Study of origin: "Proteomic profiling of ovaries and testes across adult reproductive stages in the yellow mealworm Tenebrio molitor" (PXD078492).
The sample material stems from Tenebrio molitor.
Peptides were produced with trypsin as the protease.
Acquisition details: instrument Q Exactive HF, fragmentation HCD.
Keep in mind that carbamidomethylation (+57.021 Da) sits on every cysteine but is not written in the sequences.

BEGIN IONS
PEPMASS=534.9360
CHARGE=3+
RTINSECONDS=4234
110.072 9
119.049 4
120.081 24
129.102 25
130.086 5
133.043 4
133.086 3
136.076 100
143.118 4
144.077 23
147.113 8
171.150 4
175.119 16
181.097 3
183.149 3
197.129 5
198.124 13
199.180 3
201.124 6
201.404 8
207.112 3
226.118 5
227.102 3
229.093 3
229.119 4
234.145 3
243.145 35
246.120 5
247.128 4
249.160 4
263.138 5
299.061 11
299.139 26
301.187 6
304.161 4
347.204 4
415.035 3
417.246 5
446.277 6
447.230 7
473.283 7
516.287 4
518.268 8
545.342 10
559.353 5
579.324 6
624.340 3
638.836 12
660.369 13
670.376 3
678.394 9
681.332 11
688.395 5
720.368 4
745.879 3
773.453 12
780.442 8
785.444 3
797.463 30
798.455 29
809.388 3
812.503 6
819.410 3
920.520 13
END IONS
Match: YYGGNQFIDKIER 0.99
Modified residues: none
Molecular formula: C73H107N19O22
Theoretical neutral mass: 1601.7838 Da
Precursor mass error: +1.5 ppm
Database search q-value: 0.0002
Source protein: Serine hydroxymethyltransferase (GEV33_010343, A0A8J6HE58)
Organism: Tenebrio molitor
Residues whose order the peaks leave open: G3-Q6
Matched peaks: 175.119 y1 | 304.161 y2 | 417.246 y3 | 545.342 y4 | 660.369 y5 | 773.453 y6 | 920.520 y7 | 638.836 y11 2+ | 720.368 y12 2+ | 299.139 a2 | 229.093 int(GGN) | 120.081 immonium F | 136.076 immonium Y